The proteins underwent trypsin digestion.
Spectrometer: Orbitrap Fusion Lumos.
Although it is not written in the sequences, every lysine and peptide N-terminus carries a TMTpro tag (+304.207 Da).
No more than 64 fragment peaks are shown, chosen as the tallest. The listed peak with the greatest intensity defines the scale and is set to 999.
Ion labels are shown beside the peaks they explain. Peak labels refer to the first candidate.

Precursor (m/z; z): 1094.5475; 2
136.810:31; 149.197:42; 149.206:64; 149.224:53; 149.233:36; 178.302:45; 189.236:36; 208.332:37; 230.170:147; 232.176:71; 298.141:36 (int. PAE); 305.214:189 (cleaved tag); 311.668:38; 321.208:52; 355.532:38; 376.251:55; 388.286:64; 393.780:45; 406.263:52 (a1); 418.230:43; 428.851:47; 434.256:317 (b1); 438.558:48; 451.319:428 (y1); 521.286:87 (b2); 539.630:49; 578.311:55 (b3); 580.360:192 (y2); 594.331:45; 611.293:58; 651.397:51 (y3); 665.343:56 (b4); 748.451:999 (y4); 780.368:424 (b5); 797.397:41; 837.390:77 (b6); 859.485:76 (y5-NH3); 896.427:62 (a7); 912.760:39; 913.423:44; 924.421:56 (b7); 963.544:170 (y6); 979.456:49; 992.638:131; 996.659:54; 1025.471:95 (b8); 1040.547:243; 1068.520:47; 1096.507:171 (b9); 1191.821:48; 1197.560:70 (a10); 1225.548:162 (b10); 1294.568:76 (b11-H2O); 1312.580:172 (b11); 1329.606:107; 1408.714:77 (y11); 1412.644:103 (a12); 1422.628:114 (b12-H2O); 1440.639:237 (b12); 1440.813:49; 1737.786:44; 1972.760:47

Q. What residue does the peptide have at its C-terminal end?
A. Lysine (K).

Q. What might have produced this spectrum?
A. ESGSDGSTAESQPAEK (99%)

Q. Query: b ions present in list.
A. b1, b2, b3, b4, b5, b6, b7, b8, b9, b10, b11 and b12.

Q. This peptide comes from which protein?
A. Deoxynucleotidyltransferase terminal-interacting protein 2 (Dnttip2, Q8R2M2), residues 36 to 51.